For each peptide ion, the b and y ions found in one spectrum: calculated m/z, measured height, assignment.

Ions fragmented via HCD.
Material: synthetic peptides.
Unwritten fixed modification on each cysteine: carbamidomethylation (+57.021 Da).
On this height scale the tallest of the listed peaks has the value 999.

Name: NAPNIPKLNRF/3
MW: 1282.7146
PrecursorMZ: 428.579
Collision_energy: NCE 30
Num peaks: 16
166.086 165 y1
186.087 165 b2
283.140 24 b3
322.187 24 y2
339.208 24 y5²⁺
387.735 470 y6²⁺
436.230 94 y3
444.277 106 y7²⁺
501.298 188 y8²⁺
549.314 153 y4
549.825 576 y9²⁺
585.343 59 y10²⁺
677.409 71 y5
774.462 999 y6
887.546 71 y7
1001.589 35 y8

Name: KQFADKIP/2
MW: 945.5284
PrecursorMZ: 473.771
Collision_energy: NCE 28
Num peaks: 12
116.071 999 y1
229.155 80 y2
257.161 20 b2
359.698 20 b6²⁺
404.229 30 b3
416.240 380 b7²⁺
475.266 30 b4
590.293 120 b5
690.382 30 y6
718.388 360 b6
818.441 30 y7
831.472 639 b7

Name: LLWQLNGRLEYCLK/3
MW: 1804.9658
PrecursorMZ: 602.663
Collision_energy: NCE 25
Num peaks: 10
227.175 150 b2
413.255 20 b3
519.774 20 y8²⁺
541.313 10 b4
576.795 60 y9²⁺
583.291 10 y4
633.337 170 y10²⁺
697.366 260 y11²⁺
790.406 999 y12²⁺
846.948 120 y13²⁺

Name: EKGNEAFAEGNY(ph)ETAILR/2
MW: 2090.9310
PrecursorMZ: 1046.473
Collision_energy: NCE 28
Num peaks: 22
175.119 240 y1
288.203 210 y2
315.166 40 b3
401.287 150 y3
429.209 40 b4
472.324 130 y4
558.252 170 b5
573.372 160 y5
629.289 70 b6
702.414 60 y6
776.357 160 b7
847.394 50 b8
945.444 110 y7
959.417 50 b17²⁺
976.437 220 b9
981.951 110 y17²⁺
1059.487 120 y8
1116.509 999 y9
1245.551 410 y10
1316.588 799 y11
1463.657 400 y12
1534.694 320 y13

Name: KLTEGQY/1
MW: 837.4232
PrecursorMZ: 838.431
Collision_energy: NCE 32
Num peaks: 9
242.186 330 b2
310.140 220 y2
343.234 639 b3
367.161 340 y3
472.277 659 b4
529.298 250 b5
597.251 410 y5
657.357 999 b6
710.336 210 y6

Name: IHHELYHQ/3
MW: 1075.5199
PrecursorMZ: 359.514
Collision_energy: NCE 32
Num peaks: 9
147.076 920 y1
251.150 629 b2
284.135 999 y2
388.209 584 b3
413.696 281 y6²⁺
447.199 393 y3
517.252 662 b4
560.283 225 y4
689.325 202 y5

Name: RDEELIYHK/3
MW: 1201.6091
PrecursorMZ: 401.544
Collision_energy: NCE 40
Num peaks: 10
147.113 100 y1
272.135 440 b2
284.172 410 y2
401.178 679 b3
447.235 210 y3
530.221 999 b4
560.319 80 y4
643.305 150 b5
673.403 10 y5
756.389 10 b6

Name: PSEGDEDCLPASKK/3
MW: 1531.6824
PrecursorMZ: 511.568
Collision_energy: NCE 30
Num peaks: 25
147.113 60 y1
185.092 30 b2
265.668 200 y5²⁺
275.208 40 y2
314.135 30 b3
322.211 10 y6²⁺
362.240 80 y3
371.156 20 b4
402.226 60 y7²⁺
433.277 70 y4
486.183 120 b5
524.261 20 y9²⁺
530.330 999 y5
610.285 60 y11²⁺
615.226 110 b6
643.414 90 y6
674.806 50 y12²⁺
718.322 140 y13²⁺
730.253 220 b7
803.444 40 y7
890.283 160 b8
918.471 20 y8
1003.367 20 b9
1047.514 10 y9
1219.562 10 y11

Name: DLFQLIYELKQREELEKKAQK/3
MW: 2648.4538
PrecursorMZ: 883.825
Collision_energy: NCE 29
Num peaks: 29
147.113 103 y1
229.118 426 b2
275.171 59 y2
346.208 206 y3
376.187 309 b3
474.303 132 y4
504.245 367 b4
602.398 88 y5
617.329 323 b5
629.859 59 y10²⁺
693.889 147 y11²⁺
730.413 88 b6
731.441 44 y6
757.936 176 y12²⁺
774.433 15 b12²⁺
814.478 176 y13²⁺
838.954 15 b13²⁺
878.999 294 y14²⁺
960.531 999 y15²⁺
1017.073 999 y16²⁺
1022.519 29 b8
1024.539 15 b16²⁺
1073.615 896 y17²⁺
1088.586 44 b17²⁺
1102.610 29 y9
1137.644 470 y18²⁺
1152.634 59 b18²⁺
1188.152 29 b19²⁺
1211.179 220 y19²⁺

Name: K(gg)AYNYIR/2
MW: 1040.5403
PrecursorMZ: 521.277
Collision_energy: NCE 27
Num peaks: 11
175.119 170 y1
288.203 90 y2
314.182 230 b2
451.266 110 y3
477.246 110 b3
565.309 240 y4
591.289 30 b4
728.373 999 y5
754.352 50 b5
799.410 430 y6
867.436 50 b6

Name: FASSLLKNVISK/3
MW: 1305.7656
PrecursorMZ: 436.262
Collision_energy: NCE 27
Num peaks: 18
147.113 80 y1
219.113 180 b2
234.145 220 y2
344.721 20 y6²⁺
347.229 60 y3
401.263 30 y7²⁺
446.297 20 y4
457.805 90 y8²⁺
501.321 150 y9²⁺
544.837 999 y10²⁺
560.340 110 y5
580.356 989 y11²⁺
688.435 160 y6
801.519 110 y7
861.483 10 b8
914.603 30 y8
960.551 20 b9
1001.635 20 y9

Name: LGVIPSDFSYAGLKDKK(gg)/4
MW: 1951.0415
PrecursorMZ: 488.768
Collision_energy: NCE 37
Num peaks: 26
171.113 180 b2
261.156 240 y1
268.164 50 y6³⁺
270.181 999 b3
316.690 20 y4²⁺
373.232 90 y5²⁺
383.265 240 b4
389.251 300 y2
401.743 110 y6²⁺
437.261 260 y7²⁺
480.318 50 b5
504.278 310 y3
518.793 250 y8²⁺
523.935 20 y13³⁺
562.309 400 y9²⁺
632.373 330 y4
635.843 140 y10²⁺
682.377 30 b7
693.357 60 y11²⁺
736.873 60 y12²⁺
745.457 180 y5
785.399 30 y13²⁺
802.478 460 y6
873.515 410 y7
1036.579 110 y8
1123.611 90 y9

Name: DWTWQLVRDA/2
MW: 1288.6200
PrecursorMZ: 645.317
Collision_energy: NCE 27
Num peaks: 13
205.082 73 y2
302.114 793 b2
361.183 661 y3
403.161 500 b3
444.240 118 y7²⁺
460.251 529 y4
494.764 73 y8²⁺
573.336 720 y5
701.394 911 y6
830.383 103 b6
887.473 911 y7
988.521 999 y8
1085.553 73 b8

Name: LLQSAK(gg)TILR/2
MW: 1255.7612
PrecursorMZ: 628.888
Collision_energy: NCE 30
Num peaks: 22
175.119 170 y1
227.175 320 b2
288.203 90 y2
355.234 110 b3
372.740 20 y5²⁺
401.287 80 y3
408.259 10 y6²⁺
442.266 40 b4
451.775 20 y7²⁺
502.335 220 y4
513.303 20 b5
515.804 210 y8²⁺
572.346 200 y9²⁺
744.473 250 y5
755.441 20 b6
815.510 280 y6
856.489 30 b7
902.542 999 y7
969.573 10 b8
1030.600 829 y8
1082.657 10 b9
1143.684 40 y9